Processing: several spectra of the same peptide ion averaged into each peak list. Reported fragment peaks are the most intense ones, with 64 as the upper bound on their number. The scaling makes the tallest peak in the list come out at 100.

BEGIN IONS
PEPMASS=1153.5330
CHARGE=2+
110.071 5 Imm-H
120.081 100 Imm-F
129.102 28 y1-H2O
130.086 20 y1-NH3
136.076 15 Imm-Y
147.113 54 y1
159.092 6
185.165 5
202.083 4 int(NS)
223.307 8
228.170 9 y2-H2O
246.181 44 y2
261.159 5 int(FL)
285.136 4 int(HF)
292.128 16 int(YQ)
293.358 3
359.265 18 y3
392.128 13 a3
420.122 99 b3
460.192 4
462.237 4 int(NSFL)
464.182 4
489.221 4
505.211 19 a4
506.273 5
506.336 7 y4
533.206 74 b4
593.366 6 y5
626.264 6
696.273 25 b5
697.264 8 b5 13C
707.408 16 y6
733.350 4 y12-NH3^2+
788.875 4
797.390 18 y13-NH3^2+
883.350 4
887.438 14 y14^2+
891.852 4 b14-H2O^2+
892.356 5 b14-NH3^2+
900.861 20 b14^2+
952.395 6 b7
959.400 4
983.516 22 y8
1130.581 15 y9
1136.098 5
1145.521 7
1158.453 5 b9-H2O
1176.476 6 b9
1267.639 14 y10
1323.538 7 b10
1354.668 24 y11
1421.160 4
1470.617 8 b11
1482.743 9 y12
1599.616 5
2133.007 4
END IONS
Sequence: C[Pyro-carbamidomethyl]EFLYQQSHFFENSFLVK (prob. 99%)
Modifications: cyclised carbamidomethylation on C1
Calculated monoisotopic mass: 2305.0514 Da
Bond coverage: 15 of 17
Taxon: Escherichia coli
Order not fixed by the main ion series: C1-F3

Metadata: Sample origin: Escherichia coli. Frag. method: HCD.